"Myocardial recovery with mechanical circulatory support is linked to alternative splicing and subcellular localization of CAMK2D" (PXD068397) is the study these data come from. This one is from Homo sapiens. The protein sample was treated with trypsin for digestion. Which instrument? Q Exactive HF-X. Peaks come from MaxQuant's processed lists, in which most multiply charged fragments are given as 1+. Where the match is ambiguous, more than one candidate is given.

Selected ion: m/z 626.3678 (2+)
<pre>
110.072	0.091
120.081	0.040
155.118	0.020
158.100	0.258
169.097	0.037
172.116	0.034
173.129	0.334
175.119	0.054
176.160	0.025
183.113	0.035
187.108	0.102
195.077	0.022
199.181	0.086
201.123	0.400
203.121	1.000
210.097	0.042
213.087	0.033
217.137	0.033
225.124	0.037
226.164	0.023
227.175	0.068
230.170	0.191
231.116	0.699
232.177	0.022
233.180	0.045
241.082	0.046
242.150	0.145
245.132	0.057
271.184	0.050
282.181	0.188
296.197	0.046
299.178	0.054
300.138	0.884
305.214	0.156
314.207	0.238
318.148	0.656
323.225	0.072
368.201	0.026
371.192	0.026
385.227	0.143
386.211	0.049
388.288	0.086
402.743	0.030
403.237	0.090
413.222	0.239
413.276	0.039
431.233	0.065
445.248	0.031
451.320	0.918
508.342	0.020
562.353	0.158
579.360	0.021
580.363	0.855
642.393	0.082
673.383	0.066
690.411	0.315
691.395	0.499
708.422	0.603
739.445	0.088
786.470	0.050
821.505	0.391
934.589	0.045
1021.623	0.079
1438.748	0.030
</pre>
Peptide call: MVSLLQEK[TMTpro] [99%]
Molecular formula: C49[13C]7H99N11[15N]2O16S | Theoretical neutral mass: 1250.7229 Da | Explained intensity: 81% | Bonds covered: 6 of 7 | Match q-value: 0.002 | Measured neutral mass: 1250.721 Da | Residues the ladder does not order: M1-V2
Peak annotations: VS-H2O internal (169.097) | SL-CO internal (173.129) | SL-H2O internal (183.113) | VS internal (187.108) | LL-CO internal (199.181) | SL internal (201.123) | a2 (203.121) | LL internal (227.175) | b2 (231.116) | LQ internal (242.150) | SLL-H2O internal (296.197) | b3-H2O (300.138) | whole tag (305.214) | SLL internal (314.207) | b3 (318.148) | LQE internal (371.192) | y4-NH3 2+ (402.743) | a4 (403.237) | b4-H2O (413.222) | VSLL internal (413.276) | b4 (431.233) | y1 (451.320) | y2-H2O (562.353) | y2 (580.363) | y3-H2O (690.411) | y3-NH3 (691.395) | y3 (708.422) | y4 (821.505) | y5 (934.589) | y6 (1021.623)